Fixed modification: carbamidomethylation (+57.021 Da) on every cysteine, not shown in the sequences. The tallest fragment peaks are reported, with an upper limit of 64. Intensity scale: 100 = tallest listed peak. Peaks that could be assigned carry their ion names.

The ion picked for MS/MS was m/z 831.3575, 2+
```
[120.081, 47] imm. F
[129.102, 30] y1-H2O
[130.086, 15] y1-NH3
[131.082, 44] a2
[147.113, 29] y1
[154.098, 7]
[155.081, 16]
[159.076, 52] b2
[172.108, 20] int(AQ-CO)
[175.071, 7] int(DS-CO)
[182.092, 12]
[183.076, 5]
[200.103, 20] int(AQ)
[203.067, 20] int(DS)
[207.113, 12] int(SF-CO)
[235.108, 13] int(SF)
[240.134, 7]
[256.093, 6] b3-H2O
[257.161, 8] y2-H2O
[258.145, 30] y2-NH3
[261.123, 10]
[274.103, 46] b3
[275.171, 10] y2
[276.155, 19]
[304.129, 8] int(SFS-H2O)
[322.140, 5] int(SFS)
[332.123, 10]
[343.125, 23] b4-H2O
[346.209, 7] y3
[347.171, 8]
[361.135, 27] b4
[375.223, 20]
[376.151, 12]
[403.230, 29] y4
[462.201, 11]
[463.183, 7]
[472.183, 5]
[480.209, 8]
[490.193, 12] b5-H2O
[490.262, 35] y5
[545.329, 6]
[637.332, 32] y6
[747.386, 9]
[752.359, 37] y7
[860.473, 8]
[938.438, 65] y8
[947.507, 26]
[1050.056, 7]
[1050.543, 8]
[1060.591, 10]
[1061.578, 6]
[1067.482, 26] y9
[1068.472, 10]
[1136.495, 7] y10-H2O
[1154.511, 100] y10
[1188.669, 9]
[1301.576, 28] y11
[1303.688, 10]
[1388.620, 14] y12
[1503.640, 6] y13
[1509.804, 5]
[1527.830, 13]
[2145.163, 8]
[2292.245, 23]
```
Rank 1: SADSFSEWDFSGAQK
Certainty: very high
Not ruled out: none
Molecular formula: C73H100N18O27 | Intensity explained: 74% | Stretches of unproven order: S1-A2

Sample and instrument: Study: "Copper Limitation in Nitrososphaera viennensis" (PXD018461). Organism(s): Nitrososphaera viennensis EN76. Sample details: strain: EN76; material: cells; treatment: copper limitation (TETA chelator); time: 13 days; extract: TRIzol protein extract. Proteins were subjected to digestion with trypsin. Data were collected on Q Exactive Plus. These are deconvoluted peaks, so an ion of higher charge, the precursor included, can appear at its 1+ m/z.